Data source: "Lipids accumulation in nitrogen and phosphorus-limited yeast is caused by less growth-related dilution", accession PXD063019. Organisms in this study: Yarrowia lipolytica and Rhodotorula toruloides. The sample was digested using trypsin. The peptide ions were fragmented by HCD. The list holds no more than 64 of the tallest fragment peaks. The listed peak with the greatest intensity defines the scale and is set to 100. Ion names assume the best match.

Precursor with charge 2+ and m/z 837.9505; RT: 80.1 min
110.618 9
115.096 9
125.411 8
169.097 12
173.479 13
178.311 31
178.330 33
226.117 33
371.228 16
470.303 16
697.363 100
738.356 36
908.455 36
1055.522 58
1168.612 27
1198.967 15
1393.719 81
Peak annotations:
738.356: y6
908.455: y8
1055.522: y9
1168.612: y10
1393.719: y12
697.363: y12^2
169.097: b2
226.117: internal PQ
Best match: APLPQLFGLGYQQSR, probability 0.90
Modifications: none | Elemental formula: C77H119N21O21 | Share of listed intensity explained: 72% | Bond coverage: 6 of 14 | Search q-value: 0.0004 | From protein: Glucosidase 2 subunit beta (FGENESH: predicted gene_12.93, A0A0K3CMZ7) | Residues: 415-429 | Species: Rhodotorula toruloides